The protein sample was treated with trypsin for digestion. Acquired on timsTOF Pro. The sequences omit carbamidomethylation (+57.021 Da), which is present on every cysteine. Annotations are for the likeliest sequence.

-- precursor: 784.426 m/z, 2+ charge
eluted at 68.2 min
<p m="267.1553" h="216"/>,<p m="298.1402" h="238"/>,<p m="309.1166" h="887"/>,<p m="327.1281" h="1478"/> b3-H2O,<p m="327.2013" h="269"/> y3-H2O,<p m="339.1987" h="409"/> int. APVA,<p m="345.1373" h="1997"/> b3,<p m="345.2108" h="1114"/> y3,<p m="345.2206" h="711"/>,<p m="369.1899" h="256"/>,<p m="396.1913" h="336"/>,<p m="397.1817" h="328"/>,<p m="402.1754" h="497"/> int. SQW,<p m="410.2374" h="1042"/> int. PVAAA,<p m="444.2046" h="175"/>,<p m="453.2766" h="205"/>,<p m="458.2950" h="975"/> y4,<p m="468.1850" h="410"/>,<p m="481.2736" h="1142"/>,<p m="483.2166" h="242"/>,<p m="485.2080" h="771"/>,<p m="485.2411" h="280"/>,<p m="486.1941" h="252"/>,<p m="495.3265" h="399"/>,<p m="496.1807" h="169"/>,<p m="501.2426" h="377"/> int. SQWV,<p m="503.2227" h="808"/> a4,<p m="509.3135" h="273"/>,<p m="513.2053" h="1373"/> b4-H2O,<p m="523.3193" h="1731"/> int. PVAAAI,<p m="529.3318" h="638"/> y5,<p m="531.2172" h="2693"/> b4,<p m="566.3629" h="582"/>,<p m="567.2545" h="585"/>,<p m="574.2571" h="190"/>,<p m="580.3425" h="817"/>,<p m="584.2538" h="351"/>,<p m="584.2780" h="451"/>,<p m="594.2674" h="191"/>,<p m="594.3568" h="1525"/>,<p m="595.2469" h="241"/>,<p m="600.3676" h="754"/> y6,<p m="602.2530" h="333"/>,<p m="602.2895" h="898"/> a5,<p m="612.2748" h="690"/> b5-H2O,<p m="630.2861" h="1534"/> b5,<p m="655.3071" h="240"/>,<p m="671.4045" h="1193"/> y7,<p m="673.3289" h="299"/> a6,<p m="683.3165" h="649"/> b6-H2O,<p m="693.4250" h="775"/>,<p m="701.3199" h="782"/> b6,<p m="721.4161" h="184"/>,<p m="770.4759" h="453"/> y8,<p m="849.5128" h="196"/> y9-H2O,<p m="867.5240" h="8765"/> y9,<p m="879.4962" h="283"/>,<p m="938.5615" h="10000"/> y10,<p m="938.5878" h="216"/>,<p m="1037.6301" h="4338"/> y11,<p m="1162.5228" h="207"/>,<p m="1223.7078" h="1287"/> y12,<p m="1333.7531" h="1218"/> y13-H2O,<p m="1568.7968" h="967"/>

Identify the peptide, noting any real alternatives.
ESQWVAPVAAAIPTK
Probability correct: 90%
Other possibilities: ESQWVAPVAAALPTK, 10%
These differ only by I and L, which have the same mass.

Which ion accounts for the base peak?
The ion y10 accounts for m/z 938.5615: the last 10 residues (APVAAAIPTK), charge 1+.